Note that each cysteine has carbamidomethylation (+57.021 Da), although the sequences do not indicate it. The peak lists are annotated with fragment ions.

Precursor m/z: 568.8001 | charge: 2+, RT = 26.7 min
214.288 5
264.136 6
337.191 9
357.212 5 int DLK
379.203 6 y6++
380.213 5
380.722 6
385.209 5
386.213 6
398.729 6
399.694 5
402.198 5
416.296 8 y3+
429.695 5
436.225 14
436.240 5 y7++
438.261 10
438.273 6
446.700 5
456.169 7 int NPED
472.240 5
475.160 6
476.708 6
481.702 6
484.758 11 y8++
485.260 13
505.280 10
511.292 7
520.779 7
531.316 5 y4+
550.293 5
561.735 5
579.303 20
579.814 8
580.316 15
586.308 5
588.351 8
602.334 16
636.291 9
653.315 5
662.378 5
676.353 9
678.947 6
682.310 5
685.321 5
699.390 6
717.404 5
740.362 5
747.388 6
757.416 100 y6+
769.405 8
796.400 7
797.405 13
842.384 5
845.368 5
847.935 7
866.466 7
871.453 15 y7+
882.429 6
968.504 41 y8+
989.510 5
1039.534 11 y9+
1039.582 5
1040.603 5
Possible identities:
* PAPNPEDLKR (confidence 99%)
Chemical formula: C49H81N15O16 | Calculated monoisotopic mass: 1135.5986 Da | Precursor mass error: -11.4 ppm | Share of listed intensity explained: 36% | Bond coverage: 6 of 9 | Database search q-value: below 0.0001 | Precursor neutral mass: 1135.586 Da

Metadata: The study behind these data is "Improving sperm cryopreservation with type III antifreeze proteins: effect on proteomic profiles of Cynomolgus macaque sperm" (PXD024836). Experimental condition: organism: Macaca fascicularis; material: sperm. Peptides were produced with trypsin as the protease. Mass spectrometer used: timsTOF Pro.